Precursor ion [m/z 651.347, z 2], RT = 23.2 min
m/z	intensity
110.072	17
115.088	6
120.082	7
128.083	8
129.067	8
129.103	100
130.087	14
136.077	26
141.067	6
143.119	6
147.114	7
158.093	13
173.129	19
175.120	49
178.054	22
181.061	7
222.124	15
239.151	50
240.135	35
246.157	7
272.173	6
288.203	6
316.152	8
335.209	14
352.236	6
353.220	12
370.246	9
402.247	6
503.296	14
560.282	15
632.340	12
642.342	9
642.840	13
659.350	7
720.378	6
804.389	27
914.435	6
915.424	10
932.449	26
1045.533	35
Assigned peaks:
y1-NH3: 158.09
y1: 175.12
b2-H2O: 239.15
b2-NH3: 240.14
y2: 288.20
b3-H2O: 352.24
b3-NH3: 353.22
b3: 370.25
y3: 402.25
y4: 503.30
y5: 632.34
p-H2O++: 642.34
p-NH3++: 642.84
y6: 804.39
y7-H2O: 914.44
y7-NH3: 915.42
y7: 932.45
y8: 1045.53
Interpretation: QKLQD(+57.02)ETNLR, probability 75%; else none of these, probability 25%
Measured neutral mass: 1300.679 Da

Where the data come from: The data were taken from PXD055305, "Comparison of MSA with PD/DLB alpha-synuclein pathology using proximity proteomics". The sample comes from Homo sapiens. BAR proximity biotinylation on striatal and midbrain sections; streptavidin magnetic bead capture; in-gel trypsin digestion; LC-MS/MS on Orbitrap Fusion; quantified by MaxQuant LFQ and Scaffold total normalized spectra. Recorded for this sample: material: post-mortem brain sections (striatum and midbrain, pooled); extract: streptavidin bead capture of BAR-biotinylated proteins. Digestion: trypsin. Instrument: Orbitrap Fusion; fragmentation: HCD.